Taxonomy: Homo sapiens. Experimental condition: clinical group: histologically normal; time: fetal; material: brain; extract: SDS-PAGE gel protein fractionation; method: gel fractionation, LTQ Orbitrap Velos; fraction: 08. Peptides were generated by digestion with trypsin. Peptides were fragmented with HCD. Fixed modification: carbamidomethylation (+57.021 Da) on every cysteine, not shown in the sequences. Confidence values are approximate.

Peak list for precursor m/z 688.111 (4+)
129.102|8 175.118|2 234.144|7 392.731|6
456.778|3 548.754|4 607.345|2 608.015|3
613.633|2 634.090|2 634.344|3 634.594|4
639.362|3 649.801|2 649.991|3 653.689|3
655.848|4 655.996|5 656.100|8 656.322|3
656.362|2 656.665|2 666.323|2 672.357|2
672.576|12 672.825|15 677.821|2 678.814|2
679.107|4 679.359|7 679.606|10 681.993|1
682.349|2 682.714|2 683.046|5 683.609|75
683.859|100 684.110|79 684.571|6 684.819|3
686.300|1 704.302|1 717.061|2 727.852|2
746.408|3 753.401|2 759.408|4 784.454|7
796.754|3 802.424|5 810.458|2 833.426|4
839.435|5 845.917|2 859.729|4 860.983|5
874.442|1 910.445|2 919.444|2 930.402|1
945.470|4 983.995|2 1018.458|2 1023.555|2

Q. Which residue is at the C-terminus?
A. Lysine (K).

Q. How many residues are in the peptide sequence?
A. Length: 24 residues.

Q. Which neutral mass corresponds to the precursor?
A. 2748.415 Da, found by subtracting 1.00728 from the m/z and multiplying the difference by 4.

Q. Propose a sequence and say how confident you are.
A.
1. ESKEETPEVTKVN(deam)HVEKPPKVESK, secure

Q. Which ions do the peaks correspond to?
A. 234.144 is y2; 784.454 is y7; 392.731 is y7 2+; 456.778 is y8 2+; 639.362 is y11 2+; 746.408 is y13 2+; 810.458 is y14 2+; 860.983 is y15 2+; 607.345 is y16 3+; 1023.555 is y18 2+; 682.714 is y18 3+; 759.408 is y20 3+; 802.424 is y21 3+; 634.090 is y22 4+; 655.848 is y23 4+; 704.302 is b6; 930.402 is b8; 919.444 is b16 2+; 655.996 is b17 3+; 839.435 is b22 3+; 129.102 is y1-H2O; 686.300 is b6-H2O; 727.852 is b13-H2O 2+; 845.917 is b15-H2O 2+; 910.445 is b16-H2O 2+; 683.609 is precursor-H2O 4+; 683.859 is precursor-NH3 4+; 634.344 is y22 4+ isotope; 634.594 is y22 4+ 2nd isotope; 656.100 is y23 4+ isotope; 684.110 is precursor-NH3 4+ isotope